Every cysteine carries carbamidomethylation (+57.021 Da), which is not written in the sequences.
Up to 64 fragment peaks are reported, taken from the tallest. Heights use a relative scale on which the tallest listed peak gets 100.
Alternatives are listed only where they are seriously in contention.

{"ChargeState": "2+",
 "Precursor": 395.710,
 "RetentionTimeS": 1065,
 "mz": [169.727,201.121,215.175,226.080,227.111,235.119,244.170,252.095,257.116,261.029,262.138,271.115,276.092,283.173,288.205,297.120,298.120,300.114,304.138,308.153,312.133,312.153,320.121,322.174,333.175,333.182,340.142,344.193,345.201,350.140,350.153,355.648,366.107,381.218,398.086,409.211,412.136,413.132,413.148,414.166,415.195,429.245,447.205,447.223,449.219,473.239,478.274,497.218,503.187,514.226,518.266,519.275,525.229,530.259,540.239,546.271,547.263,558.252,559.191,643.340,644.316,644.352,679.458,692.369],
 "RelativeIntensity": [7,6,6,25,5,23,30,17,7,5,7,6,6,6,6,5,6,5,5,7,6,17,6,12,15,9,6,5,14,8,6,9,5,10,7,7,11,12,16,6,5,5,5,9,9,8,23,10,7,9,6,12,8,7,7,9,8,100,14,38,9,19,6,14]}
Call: unassigned

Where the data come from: Material from Caulobacter vibrioides NA1000 was analysed. Conditions of this sample: strain: NA1000; material: whole cells. The digesting enzyme was trypsin. Note that the instrument was timsTOF Pro.